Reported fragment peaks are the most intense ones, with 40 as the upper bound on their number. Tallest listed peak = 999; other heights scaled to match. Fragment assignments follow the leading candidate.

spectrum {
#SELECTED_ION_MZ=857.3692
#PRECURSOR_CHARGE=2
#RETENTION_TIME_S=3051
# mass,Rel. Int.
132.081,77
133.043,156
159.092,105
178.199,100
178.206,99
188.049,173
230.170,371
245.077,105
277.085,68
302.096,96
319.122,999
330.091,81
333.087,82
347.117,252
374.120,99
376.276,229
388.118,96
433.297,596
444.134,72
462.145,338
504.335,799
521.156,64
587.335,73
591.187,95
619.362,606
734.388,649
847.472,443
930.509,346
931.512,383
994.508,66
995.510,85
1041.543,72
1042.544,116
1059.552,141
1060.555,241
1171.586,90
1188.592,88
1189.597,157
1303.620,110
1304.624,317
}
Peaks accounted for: 376.276 (y1 +K[+229.1629]) | 433.297 (y2 +G) | 504.335 (y3 +A) | 619.362 (y4 +D) | 734.388 (y5 +D) | 847.472 (y6 +L) | 994.508 (y7 +M[+15.9949]) | 347.117 (b2 +C[+57.0215]W) | 462.145 (b3 +D) | 591.187 (b4 +E) | 930.509 (y7-CH4SO) | 1059.552 (y8-CH4SO) | 1188.592 (y9-CH4SO) | 1303.620 (y10-CH4SO) | 444.134 (b3-H2O) | 133.043 (a1) | 319.122 (a2) | 245.077 (int. DE) | 277.085 (int. EM[+15.9949]) | 302.096 (int. DDA) | 374.120 (int. DEE) | 521.156 (int. DEEM[+15.9949]) | 159.092 (imm(W)) | 230.170 (cleaved tag) | 931.512 (y7-CH4SO iso1)
Match: C[+57.0215]WDEEM[+15.9949]LDDAGK[+229.1629] - 99%
PTMs: carbamidomethylation on C1, oxidation on M6 and a TMT 6/10/11-plex tag on K12; Chemical formula: C68[13C]4H109N16[15N]O27S2; Calculated mass: 1712.7225 Da; Precursor mass error: +0.8 ppm; Explained intensity: 80%; Bond coverage: 10 of 11; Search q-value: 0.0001; From protein: Aldehyde oxidase 3 (Aox3, G3X982); Residues: 484-495; Neutral mass: 1712.724 Da

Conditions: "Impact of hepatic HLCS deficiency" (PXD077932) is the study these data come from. Sample organism: Mus musculus. Experimental condition: run type: fraction series; material: liver; genotype: Hlcs floxed; time: 24 h fasted; tmt mix: eGFP-injected control and iCre-injected Hlcs liver knockout; fraction: 18. The peptides result from digestion with trypsin. The mass spectrometer used was Orbitrap Fusion Lumos, with HCD as the fragmentation method.